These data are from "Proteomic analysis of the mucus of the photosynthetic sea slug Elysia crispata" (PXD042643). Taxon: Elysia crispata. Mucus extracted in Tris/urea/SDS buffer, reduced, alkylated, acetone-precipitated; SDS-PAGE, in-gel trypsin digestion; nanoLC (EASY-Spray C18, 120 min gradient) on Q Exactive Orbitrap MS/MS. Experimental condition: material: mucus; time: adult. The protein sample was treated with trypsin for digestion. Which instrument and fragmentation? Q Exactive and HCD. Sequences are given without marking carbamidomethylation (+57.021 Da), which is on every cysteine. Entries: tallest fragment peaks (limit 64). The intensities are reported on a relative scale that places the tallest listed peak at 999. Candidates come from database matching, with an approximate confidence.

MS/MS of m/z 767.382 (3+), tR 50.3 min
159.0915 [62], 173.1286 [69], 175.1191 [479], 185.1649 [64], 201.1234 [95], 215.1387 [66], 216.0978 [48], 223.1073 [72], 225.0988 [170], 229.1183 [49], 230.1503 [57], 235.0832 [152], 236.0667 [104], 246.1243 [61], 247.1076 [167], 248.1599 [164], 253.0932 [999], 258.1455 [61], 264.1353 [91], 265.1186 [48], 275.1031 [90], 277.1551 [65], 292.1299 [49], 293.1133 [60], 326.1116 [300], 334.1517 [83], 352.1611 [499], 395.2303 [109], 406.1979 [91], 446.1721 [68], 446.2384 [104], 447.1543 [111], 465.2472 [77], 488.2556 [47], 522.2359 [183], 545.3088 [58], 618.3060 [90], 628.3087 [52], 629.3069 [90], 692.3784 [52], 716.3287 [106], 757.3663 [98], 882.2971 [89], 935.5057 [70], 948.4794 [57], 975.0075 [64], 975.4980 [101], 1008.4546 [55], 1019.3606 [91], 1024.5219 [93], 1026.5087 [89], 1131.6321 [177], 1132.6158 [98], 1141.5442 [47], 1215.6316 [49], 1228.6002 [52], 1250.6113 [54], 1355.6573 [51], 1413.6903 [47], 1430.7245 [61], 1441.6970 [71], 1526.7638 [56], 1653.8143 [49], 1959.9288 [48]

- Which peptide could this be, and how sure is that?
  DHVLYELYYRPEQAQFTK (high, 99%)

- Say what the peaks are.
  248.1599 → y2
395.2303 → y3
948.4794 → y8
1430.7245 → y11
975.0075 → y15++
1024.5219 → y16++
253.0932 → b2
352.1611 → b3
465.2472 → b4
628.3087 → b5
230.1503 → y2-H2O
1250.6113 → y10-NH3
1413.6903 → y11-NH3
1526.7638 → y12-NH3
235.0832 → b2-H2O
334.1517 → b3-H2O
225.0988 → a2
265.1186 → YE-CO internal
275.1031 → YE-H2O internal
277.1551 → LY internal
293.1133 → YE internal
406.1979 → LYE internal

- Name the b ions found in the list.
  b2, b3, b4 and b5.

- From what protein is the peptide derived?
  Dynactin subunit 2 (RRG08_001765, A0AAE1AKM2), residues 215 to 232.